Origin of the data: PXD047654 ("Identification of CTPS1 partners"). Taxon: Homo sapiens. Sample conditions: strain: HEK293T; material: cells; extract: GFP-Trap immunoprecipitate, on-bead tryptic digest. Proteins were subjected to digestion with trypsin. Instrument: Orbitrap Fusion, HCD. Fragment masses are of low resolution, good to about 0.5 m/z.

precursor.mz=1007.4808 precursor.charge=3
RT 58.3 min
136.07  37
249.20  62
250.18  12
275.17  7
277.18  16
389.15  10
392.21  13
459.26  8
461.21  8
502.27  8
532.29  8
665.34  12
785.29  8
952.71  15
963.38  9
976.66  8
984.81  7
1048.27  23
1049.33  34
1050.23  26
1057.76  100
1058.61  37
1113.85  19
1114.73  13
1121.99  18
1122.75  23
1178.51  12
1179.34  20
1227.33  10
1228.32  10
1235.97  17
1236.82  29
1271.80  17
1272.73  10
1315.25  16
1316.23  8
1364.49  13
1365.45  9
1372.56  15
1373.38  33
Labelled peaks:
| m/z | ion |
|---|---|
| 136.07 | immonium Y |
| 249.20 | a2 |
| 976.66 | y17-H2O^2+ |
| 1113.85 | y19^2+ or b19^2+ |
| 1178.51 | y20^2+ or b20^2+ |
| 1179.34 | b9 |
| 1315.25 | y22^2+ |
| 1372.56 | y23^2+ or b11-NH3 |
Suggested sequence: YLNFQQQKEIPDSAESLFSENETFR (prob. 0.90)
Modifications: none
Molecular formula: C134H198N34O46
Calculated monoisotopic mass: 3019.4199 Da
Error: +0.2 ppm
Intensity explained: 25%
Species: Homo sapiens